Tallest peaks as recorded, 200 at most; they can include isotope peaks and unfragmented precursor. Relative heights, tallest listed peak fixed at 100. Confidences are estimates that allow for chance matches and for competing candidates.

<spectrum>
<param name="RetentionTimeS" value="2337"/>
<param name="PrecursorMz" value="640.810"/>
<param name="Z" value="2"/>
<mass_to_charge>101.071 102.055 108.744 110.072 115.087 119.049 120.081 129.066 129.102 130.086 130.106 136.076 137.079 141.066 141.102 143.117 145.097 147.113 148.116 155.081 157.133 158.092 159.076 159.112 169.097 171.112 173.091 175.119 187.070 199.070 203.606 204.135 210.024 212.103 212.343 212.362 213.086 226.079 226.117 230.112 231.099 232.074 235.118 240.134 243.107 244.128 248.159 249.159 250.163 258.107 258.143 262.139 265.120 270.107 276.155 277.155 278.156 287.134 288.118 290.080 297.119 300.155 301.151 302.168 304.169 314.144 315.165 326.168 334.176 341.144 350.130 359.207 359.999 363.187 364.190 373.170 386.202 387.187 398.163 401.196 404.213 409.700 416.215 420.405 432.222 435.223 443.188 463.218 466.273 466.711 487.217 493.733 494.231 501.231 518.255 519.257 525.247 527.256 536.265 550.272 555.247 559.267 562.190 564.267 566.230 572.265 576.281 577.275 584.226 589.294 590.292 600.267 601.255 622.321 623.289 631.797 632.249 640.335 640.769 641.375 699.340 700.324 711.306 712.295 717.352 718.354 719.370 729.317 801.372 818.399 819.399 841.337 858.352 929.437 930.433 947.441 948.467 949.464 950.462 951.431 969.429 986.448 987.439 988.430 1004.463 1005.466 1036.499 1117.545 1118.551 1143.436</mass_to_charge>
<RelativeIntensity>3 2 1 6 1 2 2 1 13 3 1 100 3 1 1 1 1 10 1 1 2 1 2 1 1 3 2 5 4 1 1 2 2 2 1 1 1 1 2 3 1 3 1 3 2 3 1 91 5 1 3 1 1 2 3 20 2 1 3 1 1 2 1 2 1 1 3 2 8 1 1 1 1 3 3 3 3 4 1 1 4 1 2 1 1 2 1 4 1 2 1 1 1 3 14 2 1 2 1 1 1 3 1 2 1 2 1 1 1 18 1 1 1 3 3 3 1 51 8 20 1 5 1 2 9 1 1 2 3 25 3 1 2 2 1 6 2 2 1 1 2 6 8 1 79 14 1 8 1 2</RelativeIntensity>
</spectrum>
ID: YLGETQANQEK, probability 99%
PTMs: none
Elemental formula: C54H85N15O21
Calculated mass: 1279.6044 Da
Share of listed intensity explained: 71%
Protein match: Monoacylglycerol lipase ABHD2 (Abhd2, Q9QXM0)
Taxon: Mus musculus
Neutral mass: 1279.605 Da
Order not fixed by the main ion series: none
Peak annotations: 136.076 is Y immonium; 249.159 is a2; 1004.463 is y9; 818.399 is y7; 277.155 is b2; 589.294 is y5; 518.255 is y4; 1005.466 is y9 isotope; 129.102 is y1-H2O; 147.113 is y1; 717.352 is y6; 334.176 is b3; 1117.545 is y10; 986.448 is y9-H2O; 947.441 is y8; 700.324 is y6-NH3; 250.163 is a2 isotope; 404.213 is y3; 463.218 is b4; 187.070 is int(GE); 387.187 is y3-NH3; 130.086 is y1-NH3; 276.155 is y2; 501.231 is y4-NH3; 230.112 is int(TQ); 386.202 is y3-H2O; 819.399 is y7 isotope; 171.112 is int(LG); 137.079 is Y immonium isotope; 101.071 is Q immonium; 631.797 is parent-H2O++; 801.372 is y7-NH3; 258.143 is y2-H2O; 288.118 is int(GET); 435.223 is a4; 102.055 is E immonium; 300.155 is int(LGE); 270.107 is int(GET-H2O); 278.156 is b2 isotope; 212.103 is int(TQ-H2O); 929.437 is y8-H2O; 572.265 is y5-NH3; 243.107 is int(NQ); 159.076 is int(GE-CO); 564.267 is b5; 519.257 is y4 isotope; 314.144 is int(QAN); 550.272 is y10-H2O++; 443.188 is int(ANQE); 494.231 is y9-H2O++ isotope; 130.106 is y1-H2O isotope; 409.700 is y7++; 930.433 is y8-H2O isotope; 258.107 is int(QE); 493.733 is y9-H2O++; 699.340 is y6-H2O; 1118.551 is y10 isotope; 590.292 is y5 isotope; 213.086 is int(ET-H2O); 718.354 is y6 isotope; 148.116 is y1 isotope; 301.151 is int(TQA); 231.099 is int(ET); 143.117 is int(LG-CO)

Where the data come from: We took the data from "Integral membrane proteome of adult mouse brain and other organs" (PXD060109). This sample is of Mus musculus origin. Sample details: genotype: wild type; material: intestine; extract: integral membrane fraction (carbonate-extracted); time: adult. Protease used: trypsin.